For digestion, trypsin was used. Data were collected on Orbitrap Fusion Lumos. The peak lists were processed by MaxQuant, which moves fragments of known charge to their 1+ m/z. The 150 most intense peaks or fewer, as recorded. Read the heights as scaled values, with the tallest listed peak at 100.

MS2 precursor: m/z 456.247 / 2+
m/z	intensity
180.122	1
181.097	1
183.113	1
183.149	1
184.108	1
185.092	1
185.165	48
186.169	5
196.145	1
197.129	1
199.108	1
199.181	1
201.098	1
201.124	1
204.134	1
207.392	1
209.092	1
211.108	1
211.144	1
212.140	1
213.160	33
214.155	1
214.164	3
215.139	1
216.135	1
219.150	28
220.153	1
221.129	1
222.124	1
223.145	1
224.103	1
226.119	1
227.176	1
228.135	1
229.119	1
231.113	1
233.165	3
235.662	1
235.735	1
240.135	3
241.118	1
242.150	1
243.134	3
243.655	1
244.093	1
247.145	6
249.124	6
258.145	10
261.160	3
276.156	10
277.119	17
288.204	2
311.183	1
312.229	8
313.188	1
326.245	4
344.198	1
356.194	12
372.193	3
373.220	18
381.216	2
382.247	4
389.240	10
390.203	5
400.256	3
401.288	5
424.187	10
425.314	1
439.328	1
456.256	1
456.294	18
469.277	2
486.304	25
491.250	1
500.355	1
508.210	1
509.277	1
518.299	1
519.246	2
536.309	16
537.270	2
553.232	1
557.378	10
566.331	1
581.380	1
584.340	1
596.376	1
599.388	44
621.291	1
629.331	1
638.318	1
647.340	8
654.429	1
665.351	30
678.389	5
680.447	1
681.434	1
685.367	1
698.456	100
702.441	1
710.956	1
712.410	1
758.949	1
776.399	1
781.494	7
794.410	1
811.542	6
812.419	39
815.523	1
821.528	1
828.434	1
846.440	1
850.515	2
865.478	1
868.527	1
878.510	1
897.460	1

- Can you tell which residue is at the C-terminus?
  K, lysine.

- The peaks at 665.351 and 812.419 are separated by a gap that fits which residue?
  Here the gap is 147.068, a match for phenylalanine (F) with its residue mass of 147.068.

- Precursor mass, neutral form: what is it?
  The m/z less the proton mass (1.00728), all multiplied by 2, is 910.479 Da.

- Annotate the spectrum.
  y2 276.156
y3 389.240
y4 536.309
y5 665.351
y6 812.419
b2 247.145
y2-H2O 258.145
y4-H2O 518.299
y5-H2O 647.340
y6-H2O 794.410
a2 219.150
int. EFL-H2O 372.193
int. EFL 390.203
int. FEF 424.187
int. EFLE 519.246
int. FEFL 537.270
a2 M+1 220.153

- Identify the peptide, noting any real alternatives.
  VFEFLEK, probability 99%

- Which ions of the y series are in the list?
  y2, y3, y4, y5 and y6.

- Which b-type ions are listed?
  b2.

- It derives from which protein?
  Large ribosomal subunit protein uL24m (MRPL40, P36534), residues 287 to 293.